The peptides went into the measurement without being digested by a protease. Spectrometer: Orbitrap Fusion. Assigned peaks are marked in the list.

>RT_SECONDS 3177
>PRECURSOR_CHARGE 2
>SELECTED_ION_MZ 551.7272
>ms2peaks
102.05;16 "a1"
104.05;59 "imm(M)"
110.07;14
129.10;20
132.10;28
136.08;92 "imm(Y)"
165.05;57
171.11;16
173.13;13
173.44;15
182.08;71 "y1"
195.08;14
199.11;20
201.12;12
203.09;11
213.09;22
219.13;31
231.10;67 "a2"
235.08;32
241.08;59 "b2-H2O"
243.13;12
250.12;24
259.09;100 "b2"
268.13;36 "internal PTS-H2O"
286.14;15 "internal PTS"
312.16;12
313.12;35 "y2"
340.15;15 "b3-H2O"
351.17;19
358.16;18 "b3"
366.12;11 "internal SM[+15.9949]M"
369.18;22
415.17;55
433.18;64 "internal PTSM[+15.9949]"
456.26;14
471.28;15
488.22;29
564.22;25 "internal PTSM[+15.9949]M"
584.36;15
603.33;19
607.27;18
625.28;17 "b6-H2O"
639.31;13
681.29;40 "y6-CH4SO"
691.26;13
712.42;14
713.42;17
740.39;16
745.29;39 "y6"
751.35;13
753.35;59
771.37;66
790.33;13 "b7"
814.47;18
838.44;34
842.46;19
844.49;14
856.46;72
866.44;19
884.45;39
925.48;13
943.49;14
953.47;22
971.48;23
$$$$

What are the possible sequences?
EEVPTSM[+15.9949]MY (98%)

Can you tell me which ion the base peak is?
The ion b2 gives the peak at m/z 259.09; it corresponds to the first 2 residues (EE), charge 1+.

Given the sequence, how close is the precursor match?
The theoretical m/z is 551.7252, which gives an error of +3.6 ppm.